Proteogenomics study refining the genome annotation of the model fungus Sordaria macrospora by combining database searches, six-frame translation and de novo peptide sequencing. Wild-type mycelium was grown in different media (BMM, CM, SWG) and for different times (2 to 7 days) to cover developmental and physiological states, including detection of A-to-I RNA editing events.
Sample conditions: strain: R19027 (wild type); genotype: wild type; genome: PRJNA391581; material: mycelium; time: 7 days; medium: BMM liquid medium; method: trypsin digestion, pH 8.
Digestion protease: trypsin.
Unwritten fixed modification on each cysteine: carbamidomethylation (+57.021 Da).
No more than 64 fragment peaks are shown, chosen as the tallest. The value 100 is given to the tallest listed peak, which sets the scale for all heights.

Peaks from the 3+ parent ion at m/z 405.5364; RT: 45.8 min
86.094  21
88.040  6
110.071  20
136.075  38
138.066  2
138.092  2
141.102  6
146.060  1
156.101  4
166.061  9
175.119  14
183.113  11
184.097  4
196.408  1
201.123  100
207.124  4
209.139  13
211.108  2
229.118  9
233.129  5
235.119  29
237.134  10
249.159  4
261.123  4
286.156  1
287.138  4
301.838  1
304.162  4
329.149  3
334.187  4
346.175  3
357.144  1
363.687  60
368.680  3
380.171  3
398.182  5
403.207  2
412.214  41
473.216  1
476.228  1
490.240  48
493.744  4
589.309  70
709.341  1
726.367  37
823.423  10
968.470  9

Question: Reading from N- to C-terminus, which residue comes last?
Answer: It is arginine (R).

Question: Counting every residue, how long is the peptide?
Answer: Residue count: 9.

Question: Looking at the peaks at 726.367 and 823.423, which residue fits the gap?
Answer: The gap equals 97.056 and corresponds to proline (P), which has a residue mass of 97.053.

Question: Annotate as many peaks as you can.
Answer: 86.09 [imm L/I]; 88.04 [a1]; 110.07 [imm H]; 136.08 [imm Y]; 175.12 [y1]; 201.12 [a2]; 207.12 [internal PH-CO]; 209.14 [internal HV-CO]; 211.11 [b2-H2O]; 229.12 [b2]; 233.13 [internal YP-CO]; 235.12 [internal PH]; 237.13 [internal HV]; 261.12 [internal YP]; 286.16 [internal VW]; 287.14 [y2-NH3]; 304.16 [y2]; 334.19 [internal PHV]; 363.69 [y5++]; 398.18 [internal YPH]; 403.21 [y6-H2O++]; 412.21 [y6++]; 473.22 [y3-NH3]; 490.24 [y3]; 493.74 [y7++]; 589.31 [y4]; 709.34 [y5-NH3]; 726.37 [y5]; 823.42 [y6]; 968.47 [y7-H2O]

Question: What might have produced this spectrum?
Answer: {"DLYPHVWER": "very high, 99%"}

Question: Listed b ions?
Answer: b2.

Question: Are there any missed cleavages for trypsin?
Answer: No.

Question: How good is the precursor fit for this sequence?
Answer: The theoretical value, m/z 405.5366, yields a relative error of -0.5 ppm.